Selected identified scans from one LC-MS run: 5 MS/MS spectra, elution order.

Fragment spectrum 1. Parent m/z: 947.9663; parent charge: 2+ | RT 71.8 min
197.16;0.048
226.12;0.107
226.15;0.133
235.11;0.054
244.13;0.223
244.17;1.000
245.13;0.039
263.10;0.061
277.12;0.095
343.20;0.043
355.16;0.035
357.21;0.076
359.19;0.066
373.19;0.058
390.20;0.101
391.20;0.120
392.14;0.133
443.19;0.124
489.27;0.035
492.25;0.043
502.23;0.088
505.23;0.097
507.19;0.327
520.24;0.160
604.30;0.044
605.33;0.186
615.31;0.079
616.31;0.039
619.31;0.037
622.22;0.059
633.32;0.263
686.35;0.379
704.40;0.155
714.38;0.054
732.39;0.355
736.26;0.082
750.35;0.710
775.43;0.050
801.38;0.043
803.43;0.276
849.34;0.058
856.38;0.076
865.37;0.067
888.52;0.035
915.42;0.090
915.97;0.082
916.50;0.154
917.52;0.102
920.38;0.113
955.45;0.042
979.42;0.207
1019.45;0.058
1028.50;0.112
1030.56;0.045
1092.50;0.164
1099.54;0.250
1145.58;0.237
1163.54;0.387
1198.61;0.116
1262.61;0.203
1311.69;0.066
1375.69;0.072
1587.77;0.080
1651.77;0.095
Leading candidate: KDFELVAINDPFM[+15.9949]DPK - confident
Modifications: oxidation on M13 | Molecular formula: C86H131N19O27S | Matched intensity: 85% | Backbone bonds with an ion: 11 of 15 | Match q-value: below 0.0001 | Protein match: Glyceraldehyde-3-phosphate dehydrogenase (EHI_008200, C4LVR9) | Species: Entamoeba histolytica | Order taken from the database: K1-D2, P11-M13, P15-K16
Ions assigned:
197.16;0.048 [unknown]
226.12;0.107 [b2-H2O]
226.15;0.133 [y2-H2O]
235.11;0.054 [int DF-CO]
244.13;0.223 [b2]
244.17;1.000 [y2]
245.13;0.039 [int PF]
263.10;0.061 [int DF]
277.12;0.095 [int FE]
343.20;0.043 [unknown]
355.16;0.035 [unknown]
357.21;0.076 [unknown]
359.19;0.066 [y3]
373.19;0.058 [b3-H2O]
390.20;0.101 [int FEL]
391.20;0.120 [b3]
392.14;0.133 [int DFE]
443.19;0.124 [unknown]
489.27;0.035 [int FELV]
492.25;0.043 [a4]
502.23;0.088 [b4-H2O]
505.23;0.097 [int DFEL]
507.19;0.327 [int DPFM[+15.9949]]
520.24;0.160 [b4]
604.30;0.044 [unknown]
605.33;0.186 [a5]
615.31;0.079 [b5-H2O]
616.31;0.039 [unknown]
619.31;0.037 [unknown]
622.22;0.059 [unknown]
633.32;0.263 [b5]
686.35;0.379 [b12-H2O^2+]
704.40;0.155 [unknown]
714.38;0.054 [b6-H2O]
732.39;0.355 [b6]
736.26;0.082 [unknown]
750.35;0.710 [y6]
775.43;0.050 [a7]
801.38;0.043 [y7-CH4SO]
803.43;0.276 [b7]
849.34;0.058 [unknown]
856.38;0.076 [unknown]
865.37;0.067 [y7]
888.52;0.035 [unknown]
915.42;0.090 [y8-CH4SO]
915.97;0.082 [parent-CH4SO^2+]
916.50;0.154 [unknown]
917.52;0.102 [unknown]
920.38;0.113 [unknown]
955.45;0.042 [unknown]
979.42;0.207 [y8]
1019.45;0.058 [unknown]
1028.50;0.112 [y9-CH4SO]
1030.56;0.045 [b9]
1092.50;0.164 [y9]
1099.54;0.250 [y10-CH4SO]
1145.58;0.237 [b10]
1163.54;0.387 [y10]
1198.61;0.116 [y11-CH4SO]
1262.61;0.203 [y11]
1311.69;0.066 [y12-CH4SO]
1375.69;0.072 [y12]
1587.77;0.080 [b14-CH4SO]
1651.77;0.095 [b14]

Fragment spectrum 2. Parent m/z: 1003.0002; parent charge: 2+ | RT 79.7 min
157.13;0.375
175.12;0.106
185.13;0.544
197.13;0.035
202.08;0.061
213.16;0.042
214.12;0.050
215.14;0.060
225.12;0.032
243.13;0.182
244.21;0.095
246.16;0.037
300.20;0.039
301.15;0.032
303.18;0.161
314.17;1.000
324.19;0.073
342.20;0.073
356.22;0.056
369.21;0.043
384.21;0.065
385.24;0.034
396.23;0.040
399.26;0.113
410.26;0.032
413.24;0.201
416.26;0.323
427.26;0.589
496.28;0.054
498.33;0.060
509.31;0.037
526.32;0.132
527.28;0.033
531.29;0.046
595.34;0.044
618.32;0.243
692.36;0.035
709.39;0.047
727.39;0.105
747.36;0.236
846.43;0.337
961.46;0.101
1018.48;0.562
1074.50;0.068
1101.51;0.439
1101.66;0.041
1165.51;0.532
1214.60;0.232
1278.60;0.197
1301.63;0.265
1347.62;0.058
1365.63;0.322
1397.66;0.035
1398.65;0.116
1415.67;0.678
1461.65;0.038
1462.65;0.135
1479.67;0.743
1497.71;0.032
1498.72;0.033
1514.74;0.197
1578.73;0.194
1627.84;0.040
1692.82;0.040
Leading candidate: AIELVNSIM[+15.9949]GDVESDLGAR - confident
Modifications: oxidation on M9 | Molecular formula: C83H141N23O32S | Matched intensity: 90% | Backbone bonds with an ion: 17 of 18 | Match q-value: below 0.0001 | Order taken from the database: A1-I2
Ions assigned:
157.13;0.375 [a2]
175.12;0.106 [y1]
185.13;0.544 [b2]
197.13;0.035 [unknown]
202.08;0.061 [int NS]
213.16;0.042 [int LV]
214.12;0.050 [int VN]
215.14;0.060 [int IE-CO]
225.12;0.032 [int IE-H2O]
243.13;0.182 [int IE]
244.21;0.095 [unknown]
246.16;0.037 [y2]
300.20;0.039 [unknown]
301.15;0.032 [int VNS]
303.18;0.161 [y3]
314.17;1.000 [b3]
324.19;0.073 [int ELV-H2O]
342.20;0.073 [int ELV]
356.22;0.056 [int IEL]
369.21;0.043 [unknown]
384.21;0.065 [unknown]
385.24;0.034 [unknown]
396.23;0.040 [unknown]
399.26;0.113 [a4]
410.26;0.032 [unknown]
413.24;0.201 [unknown]
416.26;0.323 [y4]
427.26;0.589 [b4]
496.28;0.054 [unknown]
498.33;0.060 [a5]
509.31;0.037 [unknown]
526.32;0.132 [b5]
527.28;0.033 [unknown]
531.29;0.046 [y5]
595.34;0.044 [unknown]
618.32;0.243 [y6]
692.36;0.035 [unknown]
709.39;0.047 [b7-H2O]
727.39;0.105 [b7]
747.36;0.236 [y7]
846.43;0.337 [y8]
961.46;0.101 [y9]
1018.48;0.562 [y10]
1074.50;0.068 [unknown]
1101.51;0.439 [y11-CH4SO]
1101.66;0.041 [unknown]
1165.51;0.532 [y11]
1214.60;0.232 [y12-CH4SO]
1278.60;0.197 [y12]
1301.63;0.265 [y13-CH4SO]
1347.62;0.058 [y13-H2O]
1365.63;0.322 [y13]
1397.66;0.035 [unknown]
1398.65;0.116 [unknown]
1415.67;0.678 [y14-CH4SO]
1461.65;0.038 [y14-H2O]
1462.65;0.135 [y14-NH3]
1479.67;0.743 [y14]
1497.71;0.032 [unknown]
1498.72;0.033 [unknown]
1514.74;0.197 [y15-CH4SO]
1578.73;0.194 [y15]
1627.84;0.040 [y16-CH4SO]
1692.82;0.040 [unknown]

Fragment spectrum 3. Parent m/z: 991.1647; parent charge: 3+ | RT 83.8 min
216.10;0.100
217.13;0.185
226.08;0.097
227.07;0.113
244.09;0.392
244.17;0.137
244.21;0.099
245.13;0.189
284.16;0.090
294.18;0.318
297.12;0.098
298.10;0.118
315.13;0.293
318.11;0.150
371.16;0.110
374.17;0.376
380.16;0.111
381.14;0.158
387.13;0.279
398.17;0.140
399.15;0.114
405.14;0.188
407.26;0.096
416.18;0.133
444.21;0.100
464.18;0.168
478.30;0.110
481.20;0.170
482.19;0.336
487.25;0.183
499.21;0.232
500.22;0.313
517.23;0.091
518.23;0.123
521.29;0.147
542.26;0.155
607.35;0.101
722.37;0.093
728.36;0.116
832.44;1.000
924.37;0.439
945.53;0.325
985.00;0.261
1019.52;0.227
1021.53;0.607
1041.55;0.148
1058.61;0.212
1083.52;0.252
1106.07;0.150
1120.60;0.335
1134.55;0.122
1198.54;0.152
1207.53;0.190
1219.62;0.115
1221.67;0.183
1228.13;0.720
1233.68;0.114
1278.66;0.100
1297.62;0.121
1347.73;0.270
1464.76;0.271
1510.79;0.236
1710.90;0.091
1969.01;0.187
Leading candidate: QDATTPFEISGNSLYNLVGNKDEALFK - confident
Modifications: none | Molecular formula: C132H203N33O45 | Matched intensity: 52% | Backbone bonds with an ion: 18 of 26 | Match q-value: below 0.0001 | Protein match: Calcium-transporting ATPase (EHI_030830, C4M1F1) | Species: Entamoeba histolytica | Order taken from the database: Q1-D2, P6-F7, S10-N12, S13-L14, G19-K21, F26-K27
Ions assigned:
216.10;0.100 [a2]
217.13;0.185 [int PF-CO]
226.08;0.097 [b2-H2O]
227.07;0.113 [b2-NH3]
244.09;0.392 [b2]
244.17;0.137 [unknown]
244.21;0.099 [unknown]
245.13;0.189 [int PF]
284.16;0.090 [unknown]
294.18;0.318 [y2]
297.12;0.098 [b3-H2O]
298.10;0.118 [b3-NH3]
315.13;0.293 [b3]
318.11;0.150 [unknown]
371.16;0.110 [unknown]
374.17;0.376 [int PFE]
380.16;0.111 [unknown]
381.14;0.158 [unknown]
387.13;0.279 [unknown]
398.17;0.140 [b4-H2O]
399.15;0.114 [b4-NH3]
405.14;0.188 [unknown]
407.26;0.096 [y3]
416.18;0.133 [b4]
444.21;0.100 [int KDEA]
464.18;0.168 [unknown]
478.30;0.110 [y4]
481.20;0.170 [unknown]
482.19;0.336 [unknown]
487.25;0.183 [int PFEI]
499.21;0.232 [b5-H2O]
500.22;0.313 [unknown]
517.23;0.091 [b5]
518.23;0.123 [unknown]
521.29;0.147 [unknown]
542.26;0.155 [unknown]
607.35;0.101 [y5]
722.37;0.093 [y6]
728.36;0.116 [unknown]
832.44;1.000 [unknown]
924.37;0.439 [unknown]
945.53;0.325 [unknown]
985.00;0.261 [y18^2+]
1019.52;0.227 [unknown]
1021.53;0.607 [y9]
1041.55;0.148 [y19^2+]
1058.61;0.212 [unknown]
1083.52;0.252 [unknown]
1106.07;0.150 [y20^2+]
1120.60;0.335 [y10]
1134.55;0.122 [unknown]
1198.54;0.152 [unknown]
1207.53;0.190 [unknown]
1219.62;0.115 [y22-NH3^2+]
1221.67;0.183 [unknown]
1228.13;0.720 [y22^2+]
1233.68;0.114 [y11]
1278.66;0.100 [y23^2+]
1297.62;0.121 [unknown]
1347.73;0.270 [y12]
1464.76;0.271 [unknown]
1510.79;0.236 [y13]
1710.90;0.091 [y15]
1969.01;0.187 [y18]

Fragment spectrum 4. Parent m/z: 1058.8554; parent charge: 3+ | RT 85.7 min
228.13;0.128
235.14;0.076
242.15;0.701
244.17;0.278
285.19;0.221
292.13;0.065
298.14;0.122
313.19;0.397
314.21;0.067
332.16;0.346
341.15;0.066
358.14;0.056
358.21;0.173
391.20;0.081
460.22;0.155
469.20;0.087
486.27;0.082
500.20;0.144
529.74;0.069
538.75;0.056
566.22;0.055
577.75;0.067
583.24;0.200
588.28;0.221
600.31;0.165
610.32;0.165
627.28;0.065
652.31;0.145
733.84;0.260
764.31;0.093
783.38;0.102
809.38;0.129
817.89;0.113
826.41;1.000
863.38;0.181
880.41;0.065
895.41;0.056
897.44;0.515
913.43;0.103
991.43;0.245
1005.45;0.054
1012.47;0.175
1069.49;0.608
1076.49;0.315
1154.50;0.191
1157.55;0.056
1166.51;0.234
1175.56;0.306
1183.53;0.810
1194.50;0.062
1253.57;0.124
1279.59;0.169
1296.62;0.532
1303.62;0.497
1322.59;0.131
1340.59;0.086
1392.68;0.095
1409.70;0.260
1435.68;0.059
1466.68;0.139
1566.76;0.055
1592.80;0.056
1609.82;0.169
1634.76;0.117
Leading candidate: VAAAPAESDTYVQYVSLLINGDAPENQNPK - confident
Modifications: none | Molecular formula: C139H216N36O49 | Matched intensity: 75% | Backbone bonds with an ion: 20 of 29 | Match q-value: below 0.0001 | Protein match: MuT/nudix family protein (EHI_097930, C4M491) | Species: Entamoeba histolytica | Order taken from the database: V1-A3, P5-E7, S8-T10, S16-L17, P24-E25, P29-K30
Ions assigned:
228.13;0.128 [int VQ]
235.14;0.076 [unknown]
242.15;0.701 [b3]
244.17;0.278 [y2]
285.19;0.221 [a4]
292.13;0.065 [int QY]
298.14;0.122 [int PAE]
313.19;0.397 [b4]
314.21;0.067 [int SLL]
332.16;0.346 [unknown]
341.15;0.066 [int PEN]
358.14;0.056 [int NGDA]
358.21;0.173 [y3]
391.20;0.081 [int YVQ]
460.22;0.155 [unknown]
469.20;0.087 [int PENQ]
486.27;0.082 [y4]
500.20;0.144 [int PAESD]
529.74;0.069 [unknown]
538.75;0.056 [unknown]
566.22;0.055 [unknown]
577.75;0.067 [unknown]
583.24;0.200 [unknown]
588.28;0.221 [unknown]
600.31;0.165 [y5]
610.32;0.165 [b7]
627.28;0.065 [unknown]
652.31;0.145 [unknown]
733.84;0.260 [unknown]
764.31;0.093 [unknown]
783.38;0.102 [unknown]
809.38;0.129 [y7-NH3]
817.89;0.113 [unknown]
826.41;1.000 [y7]
863.38;0.181 [unknown]
880.41;0.065 [y8-NH3]
895.41;0.056 [b10-H2O]
897.44;0.515 [y8]
913.43;0.103 [b10]
991.43;0.245 [unknown]
1005.45;0.054 [unknown]
1012.47;0.175 [y9]
1069.49;0.608 [y10]
1076.49;0.315 [b11]
1154.50;0.191 [unknown]
1157.55;0.056 [b12-H2O]
1166.51;0.234 [y11-NH3]
1175.56;0.306 [b12]
1183.53;0.810 [y11]
1194.50;0.062 [unknown]
1253.57;0.124 [unknown]
1279.59;0.169 [y12-NH3]
1296.62;0.532 [y12]
1303.62;0.497 [b13]
1322.59;0.131 [unknown]
1340.59;0.086 [unknown]
1392.68;0.095 [y13-NH3]
1409.70;0.260 [y13]
1435.68;0.059 [unknown]
1466.68;0.139 [b14]
1566.76;0.055 [unknown]
1592.80;0.056 [y15-NH3]
1609.82;0.169 [y15]
1634.76;0.117 [b16-H2O]

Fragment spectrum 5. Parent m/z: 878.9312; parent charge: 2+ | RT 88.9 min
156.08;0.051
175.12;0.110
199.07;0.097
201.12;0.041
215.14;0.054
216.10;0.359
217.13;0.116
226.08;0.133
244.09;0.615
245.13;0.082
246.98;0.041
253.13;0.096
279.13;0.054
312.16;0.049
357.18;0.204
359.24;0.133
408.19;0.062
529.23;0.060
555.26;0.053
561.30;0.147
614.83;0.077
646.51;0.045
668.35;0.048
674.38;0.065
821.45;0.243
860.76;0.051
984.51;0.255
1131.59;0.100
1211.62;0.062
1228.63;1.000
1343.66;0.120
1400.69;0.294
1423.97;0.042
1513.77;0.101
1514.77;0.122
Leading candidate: NELGDPFYFISDALR - confident
Modifications: none | Molecular formula: C81H117N19O25 | Matched intensity: 87% | Backbone bonds with an ion: 11 of 14 | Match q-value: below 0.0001 | Protein match: Uncharacterized protein (EHI_008370, C4M0L3) | Species: Entamoeba histolytica | Order taken from the database: N1-E2, S11-D12, A13-L14
Ions assigned:
156.08;0.051 [unknown]
175.12;0.110 [y1]
199.07;0.097 [unknown]
201.12;0.041 [int IS]
215.14;0.054 [unknown]
216.10;0.359 [a2]
217.13;0.116 [int PF-CO]
226.08;0.133 [b2-H2O]
244.09;0.615 [b2]
245.13;0.082 [int PF]
246.98;0.041 [unknown]
253.13;0.096 [unknown]
279.13;0.054 [unknown]
312.16;0.049 [unknown]
357.18;0.204 [b3]
359.24;0.133 [y3]
408.19;0.062 [int PFY]
529.23;0.060 [b5]
555.26;0.053 [int PFYF]
561.30;0.147 [y5]
614.83;0.077 [unknown]
646.51;0.045 [unknown]
668.35;0.048 [int PFYFI]
674.38;0.065 [y6]
821.45;0.243 [y7]
860.76;0.051 [unknown]
984.51;0.255 [y8]
1131.59;0.100 [y9]
1211.62;0.062 [y10-NH3]
1228.63;1.000 [y10]
1343.66;0.120 [y11]
1400.69;0.294 [y12]
1423.97;0.042 [unknown]
1513.77;0.101 [y13]
1514.77;0.122 [y13 isotope]

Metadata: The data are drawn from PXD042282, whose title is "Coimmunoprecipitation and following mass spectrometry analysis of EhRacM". Sample source (organism): Entamoeba histolytica HM-1:IMSS. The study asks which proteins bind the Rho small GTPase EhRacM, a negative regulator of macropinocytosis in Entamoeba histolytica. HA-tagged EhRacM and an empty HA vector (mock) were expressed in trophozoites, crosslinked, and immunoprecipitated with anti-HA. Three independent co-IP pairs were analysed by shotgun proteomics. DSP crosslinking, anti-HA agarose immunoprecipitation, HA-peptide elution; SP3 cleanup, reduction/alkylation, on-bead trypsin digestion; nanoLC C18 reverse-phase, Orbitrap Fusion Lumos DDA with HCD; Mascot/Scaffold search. Sample conditions: strain: HM-1:IMSS; material: trophozoites; genotype: HA-EhRacM overexpression; treatment: DSP crosslinking; medium: BIS medium; extract: anti-HA co-immunoprecipitation eluate. Proteins were subjected to digestion with trypsin. Instrument of acquisition: Orbitrap Fusion Lumos.